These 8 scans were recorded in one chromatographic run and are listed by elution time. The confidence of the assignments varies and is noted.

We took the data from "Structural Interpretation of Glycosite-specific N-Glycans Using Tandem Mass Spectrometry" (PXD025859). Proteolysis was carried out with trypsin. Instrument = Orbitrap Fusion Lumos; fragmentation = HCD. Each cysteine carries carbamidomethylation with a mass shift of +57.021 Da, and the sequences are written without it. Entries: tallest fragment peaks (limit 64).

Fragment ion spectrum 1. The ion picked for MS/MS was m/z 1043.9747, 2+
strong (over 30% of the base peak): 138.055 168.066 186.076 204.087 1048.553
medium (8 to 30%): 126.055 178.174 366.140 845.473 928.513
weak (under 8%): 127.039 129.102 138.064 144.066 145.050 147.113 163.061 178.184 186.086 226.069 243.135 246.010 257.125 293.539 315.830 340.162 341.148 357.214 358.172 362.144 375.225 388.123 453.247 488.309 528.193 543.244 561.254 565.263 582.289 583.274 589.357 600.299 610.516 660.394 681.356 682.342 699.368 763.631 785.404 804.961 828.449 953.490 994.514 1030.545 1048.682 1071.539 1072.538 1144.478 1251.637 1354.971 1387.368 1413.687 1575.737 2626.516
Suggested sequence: ANATIEVK carrying about 1241 Da of N-glycan of unsettled composition
Estimated confidence: 0.90
Ions assigned: [(138.055, "HexNAc fragment oxonium"), (204.087, "HexNAc oxonium"), (1048.553, "Y1"), (168.066, "HexNAc-2H2O oxonium"), (186.076, "HexNAc-H2O oxonium"), (845.473, "Y0"), (366.140, "HexHexNAc oxonium"), (1251.637, "Y2"), (1575.737, "Y4"), (1413.687, "Y3"), (144.066, "HexNAc fragment oxonium"), (682.342, "b(7)-NH3"), (583.274, "b(6)-NH3"), (600.299, "b(6)"), (589.357, "y(5)"), (453.247, "b(5)-H2O"), (357.214, "y(3)-H2O"), (340.162, "b(4)-H2O"), (660.394, "y(6)"), (358.172, "b(4)"), (488.309, "y(4)"), (681.356, "b(7)-H2O"), (375.225, "y(3)"), (699.368, "b(7)"), (582.289, "b(6)-H2O"), (257.125, "b(3)"), (243.135, "internal-IE"), (528.193, "Hex2HexNAc oxonium"), (147.113, "y(1)"), (186.086, "b(2)"), (341.148, "b(4)-NH3"), (129.102, "y(1)-H2O")]

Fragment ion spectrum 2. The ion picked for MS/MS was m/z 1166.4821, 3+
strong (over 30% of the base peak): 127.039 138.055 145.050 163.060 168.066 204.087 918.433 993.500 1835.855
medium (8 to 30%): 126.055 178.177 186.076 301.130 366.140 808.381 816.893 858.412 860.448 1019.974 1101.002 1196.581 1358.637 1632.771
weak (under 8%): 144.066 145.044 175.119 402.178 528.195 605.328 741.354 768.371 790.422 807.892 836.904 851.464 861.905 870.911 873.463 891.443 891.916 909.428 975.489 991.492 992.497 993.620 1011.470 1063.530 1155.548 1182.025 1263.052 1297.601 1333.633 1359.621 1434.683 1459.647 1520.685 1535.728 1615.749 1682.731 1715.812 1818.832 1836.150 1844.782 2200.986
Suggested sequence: YHTHEN(HexNAc2Hex9)GTLEIYR
Estimated confidence: 0.90
PTMs: an N-glycan of composition HexNAc2Hex9 on N6
Formula: C142H221N23O78
Stretches of unproven order: Y1-H2, H4-N6, G7-Y12
Ions assigned: [(204.087, "HexNAc oxonium"), (138.055, "HexNAc fragment oxonium"), (918.433, "Y1^2+"), (1835.855, "Y1"), (168.066, "HexNAc-2H2O oxonium"), (186.076, "HexNAc-H2O oxonium"), (816.893, "Y0^2+"), (1019.974, "Y2^2+"), (366.140, "HexHexNAc oxonium"), (301.130, "b(2)"), (1632.771, "Y0"), (1101.002, "Y3^2+"), (1182.025, "Y4^2+"), (144.066, "HexNAc fragment oxonium"), (402.178, "b(3)"), (175.119, "y(1)"), (1263.052, "Y5^2+"), (851.464, "y(7)"), (2200.986, "Y3"), (528.195, "Hex2HexNAc oxonium")]

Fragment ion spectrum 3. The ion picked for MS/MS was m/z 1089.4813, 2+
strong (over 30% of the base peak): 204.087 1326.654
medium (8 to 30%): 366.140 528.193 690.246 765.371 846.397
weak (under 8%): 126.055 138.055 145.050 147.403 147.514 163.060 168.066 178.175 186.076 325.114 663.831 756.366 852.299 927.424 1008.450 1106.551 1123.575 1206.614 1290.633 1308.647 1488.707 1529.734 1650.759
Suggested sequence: unidentified

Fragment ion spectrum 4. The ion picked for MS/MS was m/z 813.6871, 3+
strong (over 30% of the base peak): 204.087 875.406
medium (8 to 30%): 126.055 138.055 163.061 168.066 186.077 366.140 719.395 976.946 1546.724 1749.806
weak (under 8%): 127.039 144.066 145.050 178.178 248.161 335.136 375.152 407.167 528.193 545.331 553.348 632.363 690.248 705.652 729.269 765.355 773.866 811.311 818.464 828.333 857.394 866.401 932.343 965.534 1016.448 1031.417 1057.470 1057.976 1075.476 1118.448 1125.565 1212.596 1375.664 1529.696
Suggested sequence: GN(HexNAc2Hex3)YSCFVSSPSITK
Estimated confidence: 0.90
PTMs: an N-glycan of composition HexNAc2Hex3 on N2
Formula: C101H159N19O48S
Stretches of unproven order: G1-N2, P10-I12, T13-K14
Ions assigned: [(875.406, "Y1^2+"), (204.087, "HexNAc oxonium"), (366.140, "HexHexNAc oxonium"), (719.395, "y(7)"), (138.055, "HexNAc fragment oxonium"), (1749.806, "Y1"), (976.946, "Y2^2+"), (168.066, "HexNAc-2H2O oxonium"), (186.077, "HexNAc-H2O oxonium"), (1546.724, "Y0"), (773.866, "Y0^2+"), (818.464, "y(8)"), (545.331, "y(5)"), (528.193, "Hex2HexNAc oxonium"), (632.363, "y(6)"), (965.534, "y(9)"), (1212.596, "y(11)"), (1125.565, "y(10)"), (811.311, "b(7)-NH3"), (828.333, "b(7)"), (248.161, "y(2)"), (1057.976, "Y3^2+"), (1375.664, "y(12)"), (729.269, "b(6)"), (335.136, "b(3)"), (144.066, "HexNAc fragment oxonium"), (705.652, "Y3^3+")]

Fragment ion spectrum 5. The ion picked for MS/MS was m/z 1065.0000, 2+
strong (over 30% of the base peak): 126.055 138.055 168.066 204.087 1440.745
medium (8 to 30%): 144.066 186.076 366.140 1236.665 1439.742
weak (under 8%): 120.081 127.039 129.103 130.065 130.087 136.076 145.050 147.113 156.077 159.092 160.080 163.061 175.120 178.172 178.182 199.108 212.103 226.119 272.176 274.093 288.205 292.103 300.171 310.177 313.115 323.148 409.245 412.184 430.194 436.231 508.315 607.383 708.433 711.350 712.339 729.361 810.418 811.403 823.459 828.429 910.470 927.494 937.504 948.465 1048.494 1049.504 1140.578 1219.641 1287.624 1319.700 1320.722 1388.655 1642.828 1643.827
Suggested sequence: WINDTVVVYK plus an N-glycan near 892 Da; its composition is open
Estimated confidence: 0.90
Ions assigned: [(138.055, "HexNAc fragment oxonium"), (204.087, "HexNAc oxonium"), (168.066, "HexNAc-2H2O oxonium"), (1440.745, "Y1 isotope"), (1439.742, "Y1"), (186.076, "HexNAc-H2O oxonium"), (1236.665, "Y0"), (144.066, "HexNAc fragment oxonium"), (366.140, "HexHexNAc oxonium"), (508.315, "y(4)"), (272.176, "a(2)"), (129.103, "y(1)-H2O"), (811.403, "b(7)-NH3"), (136.076, "immonium Y"), (937.504, "y(8)"), (409.245, "y(3)"), (147.113, "y(1)"), (708.433, "y(6)"), (828.429, "b(7)"), (310.177, "y(2)"), (729.361, "b(6)"), (1643.827, "Y2 isotope"), (927.494, "b(8)"), (910.470, "b(8)-NH3"), (712.339, "b(6)-NH3"), (159.092, "immonium W"), (823.459, "y(7)"), (607.383, "y(5)"), (430.194, "internal-NDTV"), (1642.828, "Y2"), (300.171, "b(2)"), (810.418, "b(7)-H2O"), (711.350, "b(6)-H2O"), (130.087, "y(1)-NH3")]

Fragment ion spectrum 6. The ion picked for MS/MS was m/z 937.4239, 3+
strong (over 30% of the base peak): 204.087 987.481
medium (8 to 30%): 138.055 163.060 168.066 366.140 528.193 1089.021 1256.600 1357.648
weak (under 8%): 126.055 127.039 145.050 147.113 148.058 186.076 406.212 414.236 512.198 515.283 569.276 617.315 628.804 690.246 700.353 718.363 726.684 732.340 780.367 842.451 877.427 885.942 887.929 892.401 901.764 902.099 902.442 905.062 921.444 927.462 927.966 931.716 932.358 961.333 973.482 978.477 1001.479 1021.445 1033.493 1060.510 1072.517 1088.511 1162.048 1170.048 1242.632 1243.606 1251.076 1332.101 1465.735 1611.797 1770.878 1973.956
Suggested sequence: ISN(HexNAc2Hex3Fuc1)VTPADAGIYYCVK with an M+1 precursor
Estimated confidence: 0.90
PTMs: an N-glycan of composition HexNAc2Hex3Fuc1 on N3
Formula: C119H189N21O54S
Stretches of unproven order: I1-V4, P6-A7, G10-I11, C14-V15
Ions assigned: [(987.481, "Y1^2+"), (204.087, "HexNAc oxonium"), (366.140, "HexHexNAc oxonium"), (1256.600, "y(11)"), (1089.021, "Y2^2+"), (138.055, "HexNAc fragment oxonium"), (168.066, "HexNAc-2H2O oxonium"), (1357.648, "y(12)"), (528.193, "Hex2HexNAc oxonium"), (885.942, "Y0^2+"), (186.076, "HexNAc-H2O oxonium"), (1170.048, "Y3^2+"), (1060.510, "Y1+Fuc^2+"), (732.340, "y(5)"), (902.442, "y(7)"), (1973.956, "Y1"), (628.804, "y(11)^2+"), (1251.076, "Y4^2+"), (569.276, "y(4)"), (973.482, "y(8)"), (1770.878, "Y0"), (414.236, "b(4)"), (1162.048, "Y2+Fuc^2+"), (515.283, "b(5)"), (406.212, "y(3)"), (1088.511, "y(9)"), (780.367, "Y3^3+"), (512.198, "HexHexNAcFuc oxonium"), (147.113, "y(1)"), (1332.101, "Y5^2+")]

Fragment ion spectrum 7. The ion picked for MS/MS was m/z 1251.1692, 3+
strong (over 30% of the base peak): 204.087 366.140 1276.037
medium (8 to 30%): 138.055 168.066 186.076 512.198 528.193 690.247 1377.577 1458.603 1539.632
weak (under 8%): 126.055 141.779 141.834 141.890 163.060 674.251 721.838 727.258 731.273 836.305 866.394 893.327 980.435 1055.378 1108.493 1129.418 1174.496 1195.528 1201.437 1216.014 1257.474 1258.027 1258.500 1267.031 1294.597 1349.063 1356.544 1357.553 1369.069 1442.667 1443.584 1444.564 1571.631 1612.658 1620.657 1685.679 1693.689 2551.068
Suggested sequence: DEGDYFCELQVSGANPMSSN(HexNAc3Hex4Fuc1)K
Estimated confidence: 0.90
PTMs: an N-glycan of composition HexNAc3Hex4Fuc1 on N20
Formula: C151H235N29O77S2
Stretches of unproven order: D1-F6, C7-L9, G13-A14, P16-K21
Ions assigned: [(366.140, "HexHexNAc oxonium"), (204.087, "HexNAc oxonium"), (1276.037, "Y1^2+"), (138.055, "HexNAc fragment oxonium"), (168.066, "HexNAc-2H2O oxonium"), (528.193, "Hex2HexNAc oxonium"), (512.198, "HexHexNAcFuc oxonium"), (1539.632, "Y4^2+"), (1377.577, "Y2^2+"), (186.076, "HexNAc-H2O oxonium"), (1458.603, "Y3^2+"), (1357.553, "b(11) isotope"), (1620.657, "Y5^2+"), (1174.496, "Y0^2+"), (1356.544, "b(11)"), (2551.068, "Y1"), (1129.418, "b(9)"), (1257.474, "b(10)"), (1349.063, "Y1+Fuc^2+"), (1685.679, "b(15)"), (1443.584, "b(12)"), (727.258, "b(6)"), (1571.631, "b(14)")]

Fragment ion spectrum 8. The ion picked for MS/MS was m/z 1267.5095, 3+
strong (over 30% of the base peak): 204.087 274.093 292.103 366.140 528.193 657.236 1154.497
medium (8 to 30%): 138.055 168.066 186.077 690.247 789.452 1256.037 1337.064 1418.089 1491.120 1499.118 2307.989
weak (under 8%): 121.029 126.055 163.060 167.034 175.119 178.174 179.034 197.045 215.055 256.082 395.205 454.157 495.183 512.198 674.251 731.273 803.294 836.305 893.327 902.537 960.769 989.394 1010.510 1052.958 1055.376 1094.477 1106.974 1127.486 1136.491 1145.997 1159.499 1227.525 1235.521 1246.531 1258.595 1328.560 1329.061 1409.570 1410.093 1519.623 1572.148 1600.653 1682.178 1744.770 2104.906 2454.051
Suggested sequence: LDWLGN(HexNAc3Hex4Fuc1NeuAc1)CSGLNDDSYGYR with an M+1 precursor
Estimated confidence: 0.90
PTMs: an N-glycan of composition HexNAc3Hex4Fuc1NeuAc1 on N6
Formula: C155H235N29O79S
Stretches of unproven order: L1-C7, G9-L10, N11-Y15, G16-Y17
Ions assigned: [(366.140, "HexHexNAc oxonium"), (204.087, "HexNAc oxonium"), (274.093, "NeuAc-H2O oxonium"), (1154.497, "Y1^2+"), (657.236, "HexHexNAcNeuAc oxonium"), (292.103, "NeuAc oxonium"), (528.193, "Hex2HexNAc oxonium"), (138.055, "HexNAc fragment oxonium"), (1418.089, "Y4^2+"), (168.066, "HexNAc-2H2O oxonium"), (1499.118, "Y5^2+"), (1256.037, "Y2^2+"), (2307.989, "Y1"), (1337.064, "Y3^2+"), (186.077, "HexNAc-H2O oxonium"), (1052.958, "Y0^2+"), (1227.525, "Y1+Fuc^2+"), (2454.051, "Y1+Fuc"), (1329.061, "Y2+Fuc^2+"), (512.198, "HexHexNAcFuc oxonium"), (395.205, "y(3)"), (2104.906, "Y0"), (1246.531, "y(11)"), (175.119, "y(1)"), (1159.499, "y(10)"), (989.394, "y(8)"), (1328.560, "b(12)-NH3")]